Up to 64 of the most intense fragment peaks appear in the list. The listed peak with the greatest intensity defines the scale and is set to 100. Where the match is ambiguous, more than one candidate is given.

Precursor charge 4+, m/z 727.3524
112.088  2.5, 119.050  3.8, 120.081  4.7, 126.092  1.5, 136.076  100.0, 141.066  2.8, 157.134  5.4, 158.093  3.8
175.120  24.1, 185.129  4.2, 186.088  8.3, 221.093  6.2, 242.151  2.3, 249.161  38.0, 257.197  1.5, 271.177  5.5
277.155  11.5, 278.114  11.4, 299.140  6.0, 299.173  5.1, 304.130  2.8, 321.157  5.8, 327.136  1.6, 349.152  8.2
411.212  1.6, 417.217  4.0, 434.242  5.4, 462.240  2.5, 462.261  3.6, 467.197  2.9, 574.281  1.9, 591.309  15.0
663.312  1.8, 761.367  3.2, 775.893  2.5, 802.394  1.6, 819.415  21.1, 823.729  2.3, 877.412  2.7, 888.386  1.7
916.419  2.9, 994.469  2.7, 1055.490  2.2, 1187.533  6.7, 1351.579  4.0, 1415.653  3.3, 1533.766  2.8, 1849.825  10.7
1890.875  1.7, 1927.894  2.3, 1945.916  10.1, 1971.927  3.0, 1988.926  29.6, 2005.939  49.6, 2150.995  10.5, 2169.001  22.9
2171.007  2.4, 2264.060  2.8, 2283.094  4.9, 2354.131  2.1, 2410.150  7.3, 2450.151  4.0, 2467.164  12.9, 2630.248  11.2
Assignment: IYYGGALYPNEDRFEIADLDEMRR (probable)
Elemental formula: C129H192N34O41S
Precursor error: +3.4 ppm
Backbone bonds with an ion: 11 of 23
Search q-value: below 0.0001
Source protein: PF03932 family protein CutC (cutC, A0A0B7GXN4)
Position in protein: 218-241
Stretches of unproven order: I1-Y2, G5-A6, P9-D12, R13-D18, L19-D20, M22-R23
Annotated peaks:
112.088,imm R-NH3
120.081,imm F
136.076,imm Y
157.134,AL-CO internal
158.093,y1-NH3
175.120,y1
185.129,AL internal
186.088,GGA internal
221.093,YG internal
242.151,GAL internal
249.161,a2
277.155,b2
278.114,YGG internal
299.140,YY-CO internal
299.173,GGAL internal
327.136,YY internal
349.152,YGGA internal
462.261,y3
574.281,y4-NH3
591.309,y4
761.367,y18³⁺
775.893,y12²⁺
802.394,y6-NH3
819.415,y6
877.412,y22³⁺
994.469,y16-H2O²⁺
1533.766,y12-NH3
1890.875,y15-H2O
1988.926,y16-NH3
2005.939,y16
2150.995,y17-H2O
2169.001,y17
2264.060,y18-H2O
2410.150,y20
2450.151,y21-NH3
2467.164,y21
2630.248,y22

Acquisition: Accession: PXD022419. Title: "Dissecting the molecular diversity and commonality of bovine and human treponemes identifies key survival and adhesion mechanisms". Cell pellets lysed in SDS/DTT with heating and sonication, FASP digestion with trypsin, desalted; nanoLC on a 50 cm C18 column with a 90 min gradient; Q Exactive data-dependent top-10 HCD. Experimental condition: material: cell pellet. Proteolysis: trypsin. Which instrument? Q Exactive.